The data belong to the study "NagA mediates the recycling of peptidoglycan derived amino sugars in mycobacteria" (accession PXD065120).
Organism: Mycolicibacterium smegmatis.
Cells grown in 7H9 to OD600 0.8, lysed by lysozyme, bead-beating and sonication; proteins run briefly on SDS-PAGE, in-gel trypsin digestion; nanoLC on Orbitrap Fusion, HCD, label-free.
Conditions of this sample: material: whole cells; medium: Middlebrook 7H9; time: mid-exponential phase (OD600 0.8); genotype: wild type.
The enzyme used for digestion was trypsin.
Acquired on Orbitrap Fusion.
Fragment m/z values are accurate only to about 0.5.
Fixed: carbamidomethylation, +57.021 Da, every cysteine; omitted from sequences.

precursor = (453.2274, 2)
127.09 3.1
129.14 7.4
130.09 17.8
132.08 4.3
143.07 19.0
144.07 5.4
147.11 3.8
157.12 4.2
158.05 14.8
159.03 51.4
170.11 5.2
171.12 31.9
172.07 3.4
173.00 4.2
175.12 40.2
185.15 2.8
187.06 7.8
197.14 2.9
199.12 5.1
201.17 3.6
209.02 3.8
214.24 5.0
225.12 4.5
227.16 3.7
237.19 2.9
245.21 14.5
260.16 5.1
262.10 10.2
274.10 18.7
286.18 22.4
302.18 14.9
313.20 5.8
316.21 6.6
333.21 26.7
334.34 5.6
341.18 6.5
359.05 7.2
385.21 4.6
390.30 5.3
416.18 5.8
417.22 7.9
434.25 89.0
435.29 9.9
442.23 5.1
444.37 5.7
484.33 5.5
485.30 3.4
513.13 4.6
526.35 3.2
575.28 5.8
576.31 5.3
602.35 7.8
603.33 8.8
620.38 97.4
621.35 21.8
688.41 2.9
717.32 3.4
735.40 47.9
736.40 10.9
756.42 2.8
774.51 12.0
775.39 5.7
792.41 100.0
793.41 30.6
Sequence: LGDWTASR, 0.99
Mods: none; Elemental formula: C39H60N12O13; Calculated mass: 904.4403 Da; Share of listed intensity explained: 75%; Bond coverage: 7 of 7; Neutral mass: 904.440 Da
Peak annotations: a2 = 143.07 | y1-H2O = 157.12 | y1-NH3 = 158.05 | imm. W = 159.03 | b2 = 171.12 | y1 = 175.12 | y2-NH3 = 245.21 | y2 = 262.10 | b3 = 286.18 | y3-NH3 = 316.21 | y3 = 333.21 | y4-H2O = 416.18 | y4-NH3 = 417.22 | y4 = 434.25 | y4 iso1 = 435.29 | y5-H2O = 602.35 | y5-NH3 = 603.33 | y5 = 620.38 | y5 iso1 = 621.35 | y6-H2O = 717.32 | y6 = 735.40 | y6 iso1 = 736.40 | y7 = 792.41 | y7 iso1 = 793.41